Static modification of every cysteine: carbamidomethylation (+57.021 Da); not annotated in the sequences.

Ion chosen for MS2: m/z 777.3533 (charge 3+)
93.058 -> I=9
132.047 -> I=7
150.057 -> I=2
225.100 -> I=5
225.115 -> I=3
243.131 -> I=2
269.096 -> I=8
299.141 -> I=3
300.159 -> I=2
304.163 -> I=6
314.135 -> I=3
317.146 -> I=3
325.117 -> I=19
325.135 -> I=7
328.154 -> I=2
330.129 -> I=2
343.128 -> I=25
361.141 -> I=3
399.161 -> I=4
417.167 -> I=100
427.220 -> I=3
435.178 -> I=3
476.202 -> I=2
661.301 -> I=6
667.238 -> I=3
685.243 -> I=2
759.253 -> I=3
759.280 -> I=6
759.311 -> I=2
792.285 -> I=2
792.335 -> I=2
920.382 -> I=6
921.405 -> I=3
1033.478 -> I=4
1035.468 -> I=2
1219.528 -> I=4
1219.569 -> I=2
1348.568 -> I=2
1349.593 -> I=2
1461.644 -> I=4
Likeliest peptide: (+42.01)-ADVDPDTLLEWLQMGQGDER - 0.90
PTMs: acetylation on the N-terminus
Calculated mass: 2329.0532 Da
Bond coverage: 8 of 19
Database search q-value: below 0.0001
Species: Homo sapiens
Neutral mass: 2329.038 Da
Residues the ladder does not order: A1-V3, D4-E10, G15-Q16, G17-D18, E19-R20
Peak annotations:
300.159,a3+
304.163,y2+
328.154,b3+
476.202,y4+
661.301,y6+
792.335,y7+
920.382,y8+
1033.478,y9+
1219.569,y10+

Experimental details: The biological material was derived from Homo sapiens. The sample: strain: 201B7 induced pluripotent stem cell line (passage 32); material: cell lysate tryptic digest. Digestion was done with trypsin. Data acquired on TripleTOF 5600.